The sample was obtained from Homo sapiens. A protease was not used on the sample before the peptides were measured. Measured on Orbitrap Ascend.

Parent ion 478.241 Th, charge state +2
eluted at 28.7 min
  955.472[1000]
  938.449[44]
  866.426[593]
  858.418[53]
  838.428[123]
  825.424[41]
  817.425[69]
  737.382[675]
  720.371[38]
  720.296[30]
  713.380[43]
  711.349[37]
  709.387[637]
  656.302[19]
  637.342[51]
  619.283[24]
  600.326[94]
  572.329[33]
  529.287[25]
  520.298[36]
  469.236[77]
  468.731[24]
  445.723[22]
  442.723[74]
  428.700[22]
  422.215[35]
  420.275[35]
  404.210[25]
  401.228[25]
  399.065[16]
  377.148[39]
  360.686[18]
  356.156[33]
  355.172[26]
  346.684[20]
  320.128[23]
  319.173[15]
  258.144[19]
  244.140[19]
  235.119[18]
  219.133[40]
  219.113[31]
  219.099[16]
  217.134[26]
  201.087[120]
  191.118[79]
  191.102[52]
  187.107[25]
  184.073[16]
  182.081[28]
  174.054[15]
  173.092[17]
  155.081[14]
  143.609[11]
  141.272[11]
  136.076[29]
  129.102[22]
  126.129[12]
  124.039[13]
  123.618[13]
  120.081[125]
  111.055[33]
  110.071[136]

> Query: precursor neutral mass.
It comes to 954.467 Da, via (m/z − 1.00728) × 2.

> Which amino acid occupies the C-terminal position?
A (alanine).

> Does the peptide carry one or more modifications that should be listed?
Negative.

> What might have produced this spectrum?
{"PFRQAHEA": "high, 99%"}

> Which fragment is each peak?
immonium H = 110.071 | immonium F = 120.081 | y2-18 = 201.087 | a2 = 217.134 | y2 = 219.099 | y3 = 356.156 | b3 = 401.228 | prec-18^2 = 469.236 | b4 = 529.287 | a5 = 572.329 | b5 = 600.326 | a6 = 709.387 | y6 = 711.349 | b6 = 737.382 | a7 = 838.428 | y7 = 858.418 | b7 = 866.426 | prec = 955.472

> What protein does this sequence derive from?
Argininosuccinate lyase (ASL, P04424), residues 383 to 390.

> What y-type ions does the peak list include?
y2, y3, y6 and y7.